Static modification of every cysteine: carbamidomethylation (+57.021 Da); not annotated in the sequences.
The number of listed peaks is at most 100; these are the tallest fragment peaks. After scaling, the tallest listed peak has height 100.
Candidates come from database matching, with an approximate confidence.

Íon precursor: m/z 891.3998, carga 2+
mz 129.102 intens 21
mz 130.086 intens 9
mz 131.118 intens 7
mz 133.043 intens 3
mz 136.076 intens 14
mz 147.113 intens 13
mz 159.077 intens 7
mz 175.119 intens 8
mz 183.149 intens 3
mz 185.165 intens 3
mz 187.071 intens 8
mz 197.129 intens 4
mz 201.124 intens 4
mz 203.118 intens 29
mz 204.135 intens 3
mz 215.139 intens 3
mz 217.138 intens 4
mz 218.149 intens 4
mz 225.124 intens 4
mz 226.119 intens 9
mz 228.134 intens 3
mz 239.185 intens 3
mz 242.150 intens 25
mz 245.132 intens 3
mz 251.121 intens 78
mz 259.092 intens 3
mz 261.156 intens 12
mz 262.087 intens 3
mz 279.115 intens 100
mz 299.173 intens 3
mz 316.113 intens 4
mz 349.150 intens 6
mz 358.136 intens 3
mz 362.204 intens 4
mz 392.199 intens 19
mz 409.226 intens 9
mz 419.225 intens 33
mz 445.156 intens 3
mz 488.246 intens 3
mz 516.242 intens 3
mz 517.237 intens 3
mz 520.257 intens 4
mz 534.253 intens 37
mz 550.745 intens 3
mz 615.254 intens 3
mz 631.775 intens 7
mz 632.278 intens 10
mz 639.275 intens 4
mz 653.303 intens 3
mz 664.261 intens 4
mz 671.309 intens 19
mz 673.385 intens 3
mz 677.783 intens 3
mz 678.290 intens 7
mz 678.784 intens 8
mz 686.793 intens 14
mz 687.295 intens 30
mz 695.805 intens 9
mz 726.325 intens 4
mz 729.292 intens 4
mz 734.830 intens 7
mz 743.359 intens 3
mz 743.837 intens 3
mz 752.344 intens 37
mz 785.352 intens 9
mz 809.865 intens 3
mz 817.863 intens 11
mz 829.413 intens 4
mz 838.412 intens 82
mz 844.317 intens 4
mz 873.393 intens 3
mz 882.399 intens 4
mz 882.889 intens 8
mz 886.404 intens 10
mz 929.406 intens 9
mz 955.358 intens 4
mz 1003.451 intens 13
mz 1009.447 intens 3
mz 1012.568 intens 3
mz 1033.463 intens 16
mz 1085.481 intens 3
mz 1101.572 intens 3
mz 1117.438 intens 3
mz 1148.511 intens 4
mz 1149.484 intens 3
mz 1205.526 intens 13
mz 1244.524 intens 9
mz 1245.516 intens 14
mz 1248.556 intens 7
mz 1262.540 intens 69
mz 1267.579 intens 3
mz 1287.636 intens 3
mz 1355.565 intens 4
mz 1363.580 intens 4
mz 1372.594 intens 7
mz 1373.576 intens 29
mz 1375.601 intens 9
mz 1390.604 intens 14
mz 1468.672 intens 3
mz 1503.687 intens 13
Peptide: FMIQGGDFTNHN[+0.9840]GTGGK, secure, 99%
Modified residues: deamidation on N12 | Calculated mass: 1780.7839 Da | Bond coverage: 16 of 16 | Protein's organism: Giardia intestinalis | Precursor neutral mass: 1780.785 Da
Assignments:
- b2, 279.115
- a2, 251.121
- y13, 1262.540
- y6, 534.253
- y15²⁺, 752.344
- y5, 419.225
- y14-NH3²⁺, 687.295
- y14-NH3, 1373.576
- int(IQ), 242.150
- y1-H2O, 129.102
- y7, 671.309
- b3, 392.199
- y10, 1033.463
- y14, 1390.604
- y13-NH3, 1245.516
- y14-H2O²⁺, 686.793
- y15, 1503.687
- y12, 1205.526
- y1, 147.113
- y3, 261.156
- y16²⁺, 817.863
- y9, 886.404
- y13²⁺+i, 632.278
- y14²⁺, 695.805
- y8, 785.352
- y1-NH3, 130.086
- y13-H2O, 1244.524
- prec-NH3²⁺, 882.889
- y13²⁺, 631.775
- y14-H2O, 1372.594
- int(GT), 159.077
- b11, 1248.556
- prec-H2O²⁺, 882.399
- b12, 1363.580
- y11, 1148.511
- y4, 362.204
- b4, 520.257
- int(MI-CO), 217.138
- int(MI), 245.132
- y6-H2O, 516.242
- y7-H2O, 653.303
- int(QGGD), 358.136
- y15-NH3²⁺, 743.837
- y10²⁺, 517.237
- int(IQG), 299.173
- y2, 204.135

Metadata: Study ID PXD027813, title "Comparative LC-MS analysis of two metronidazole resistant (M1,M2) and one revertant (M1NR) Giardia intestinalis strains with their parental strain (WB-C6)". Sampled organism(s): Giardia lamblia ATCC 50803. Conditions of this sample: material: trophozoite cells; medium: TYI-S-33; strain: WB-C6; genotype: parental, metronidazole sensitive. Digested with trypsin. Peptides were fragmented with HCD and the spectra were recorded on Q Exactive Plus.